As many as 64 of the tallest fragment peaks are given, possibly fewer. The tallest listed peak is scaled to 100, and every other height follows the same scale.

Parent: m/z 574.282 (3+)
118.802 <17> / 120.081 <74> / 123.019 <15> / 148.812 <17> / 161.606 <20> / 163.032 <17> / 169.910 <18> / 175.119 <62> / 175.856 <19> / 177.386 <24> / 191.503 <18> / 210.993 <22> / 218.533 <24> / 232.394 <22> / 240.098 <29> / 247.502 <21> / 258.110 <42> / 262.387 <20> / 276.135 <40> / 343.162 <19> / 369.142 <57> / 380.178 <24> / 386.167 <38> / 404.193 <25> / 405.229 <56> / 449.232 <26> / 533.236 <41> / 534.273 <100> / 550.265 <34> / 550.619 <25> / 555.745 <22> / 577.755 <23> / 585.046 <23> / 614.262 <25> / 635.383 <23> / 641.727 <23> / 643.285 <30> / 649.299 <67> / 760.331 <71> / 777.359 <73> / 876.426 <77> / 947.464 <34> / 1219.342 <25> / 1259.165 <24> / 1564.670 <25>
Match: FQQEQLAVQDEMVR 0.99
Calculated monoisotopic mass: 1719.8250 Da
Backbone bonds with an ion: 10 of 13
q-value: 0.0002
Protein match: MICOS complex subunit Mic25 (Chchd6, Q91VN4)
Position in protein: 128-141
Order taken from the database: F1-Q2, Q5-L6, M12-V13
Assignments: 534.273 -> y4, 876.426 -> y7, 120.081 -> imm F, 777.359 -> y6, 760.331 -> y6-NH3, 649.299 -> y5, 175.119 -> y1, 405.229 -> y3, 258.110 -> int(QE), 533.236 -> b4, 276.135 -> b2, 386.167 -> int(QQE), 947.464 -> y8, 643.285 -> b5-H2O, 240.098 -> int(QE-H2O), 404.193 -> b3, 380.178 -> y6-H2O++, 343.162 -> int(VQD)

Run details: The analysed material came from Mus musculus. The study asks whether chronic fluoxetine treatment in young adulthood changes the synaptic proteome of the cerebral cortex in the Ts65Dn Down syndrome mouse model compared with euploid littermates. Male trisomic and euploid mice received fluoxetine or water from 28 to 88 days of age (4 per group), and synaptic fractions were compared by multiplexed quantitative proteomics. Recorded for this sample: strain: Ts65Dn x B6C3F1 offspring; material: cerebral cortex synaptic fraction; extract: Triton-insoluble synaptic fraction. Enzymatic digestion was performed using trypsin. The spectra were recorded on Orbitrap Fusion.